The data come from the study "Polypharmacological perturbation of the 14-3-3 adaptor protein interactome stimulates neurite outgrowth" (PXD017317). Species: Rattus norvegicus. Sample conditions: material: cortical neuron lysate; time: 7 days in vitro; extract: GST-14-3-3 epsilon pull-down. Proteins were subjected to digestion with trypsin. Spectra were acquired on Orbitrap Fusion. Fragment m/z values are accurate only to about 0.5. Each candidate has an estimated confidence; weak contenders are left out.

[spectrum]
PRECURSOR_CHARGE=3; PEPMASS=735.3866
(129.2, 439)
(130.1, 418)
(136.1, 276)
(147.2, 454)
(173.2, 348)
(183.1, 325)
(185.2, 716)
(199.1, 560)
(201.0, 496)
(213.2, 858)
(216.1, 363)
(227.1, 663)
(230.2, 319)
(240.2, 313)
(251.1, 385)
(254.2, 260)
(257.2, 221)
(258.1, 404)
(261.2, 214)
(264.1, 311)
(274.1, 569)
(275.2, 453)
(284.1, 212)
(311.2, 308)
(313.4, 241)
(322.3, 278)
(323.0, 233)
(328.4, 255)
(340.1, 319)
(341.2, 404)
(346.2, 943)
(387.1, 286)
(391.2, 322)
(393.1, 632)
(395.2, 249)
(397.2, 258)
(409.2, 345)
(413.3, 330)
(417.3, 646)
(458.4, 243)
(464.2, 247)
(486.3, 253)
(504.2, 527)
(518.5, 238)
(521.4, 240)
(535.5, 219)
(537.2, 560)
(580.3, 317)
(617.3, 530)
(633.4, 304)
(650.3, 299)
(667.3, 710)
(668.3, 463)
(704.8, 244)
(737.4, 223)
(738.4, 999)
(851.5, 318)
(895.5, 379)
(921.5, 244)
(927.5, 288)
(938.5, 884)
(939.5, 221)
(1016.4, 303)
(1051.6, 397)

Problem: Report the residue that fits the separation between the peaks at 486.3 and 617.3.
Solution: Subtraction gives 131.0, which matches the residue mass of methionine (M) (131.0).

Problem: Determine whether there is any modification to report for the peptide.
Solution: Yes. Present: carbamidomethylation on C4.

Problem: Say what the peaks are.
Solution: 136.1: imm Y, 147.2: y1, 185.2: a2, 213.2: b2, 257.2: y2-H2O, 275.2: y2, 346.2: y3, 417.3: y4, 486.3: b4, 580.3: y5, 617.3: b5, 650.3: y6-NH3, 667.3: y6, 738.4: y7, 851.5: y8, 927.5: b9, 938.5: y9, 939.5: y9 M+1, 1051.6: y10

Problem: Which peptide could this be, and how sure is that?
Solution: VLIC[Carbamidomethyl]MPVGGPELSLASYAAQK (confidence 99%)

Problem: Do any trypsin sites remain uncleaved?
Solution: No site was missed.

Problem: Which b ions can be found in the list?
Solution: b2, b4, b5 and b9.

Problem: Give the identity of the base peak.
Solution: m/z 738.4 corresponds to y7, i.e. the last 7 residues (ASYAAQK), charge 1+.